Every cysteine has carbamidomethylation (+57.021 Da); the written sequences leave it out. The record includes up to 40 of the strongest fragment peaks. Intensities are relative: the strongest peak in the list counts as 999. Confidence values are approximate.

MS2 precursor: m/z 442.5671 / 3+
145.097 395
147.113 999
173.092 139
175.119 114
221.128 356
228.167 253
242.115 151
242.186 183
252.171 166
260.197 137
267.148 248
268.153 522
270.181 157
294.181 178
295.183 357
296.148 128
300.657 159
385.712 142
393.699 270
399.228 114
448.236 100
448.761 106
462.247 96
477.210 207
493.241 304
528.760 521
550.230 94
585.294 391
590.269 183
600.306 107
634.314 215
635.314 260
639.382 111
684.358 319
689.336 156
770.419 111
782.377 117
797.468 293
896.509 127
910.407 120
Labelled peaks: 147.11 [y1 +K], 260.20 [y2 +L], 639.38 [y5 +HEL], 493.24 [y8 2+ +GCE], 528.76 [y9 2+ +A], 270.18 [b2 +[Formyl]-KI], 477.21 [b8 2+], 252.17 [b2-H2O], 242.19 [a2]
Proposed sequence: [Formyl]-KIAGCEHELLK (0.85)
Mods: formylation on the N-terminus | Calculated monoisotopic mass: 1324.6809 Da | Precursor error: -1.1 ppm | Explained intensity: 31% | Backbone bonds with an ion: 6 of 10 | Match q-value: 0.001 | Precursor neutral mass: 1324.679 Da

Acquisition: Species of origin: Equus caballus. Ejaculates separated into seminal plasma and sperm pellet; proteins digested and analysed by Vanquish nanoLC with Orbitrap Exploris 240 in DDA mode; Sequest HT search against horse UniProt proteome, 1% FDR. Conditions of this sample: material: seminal plasma. Digestion enzyme: trypsin. Fragmentation mode: HCD.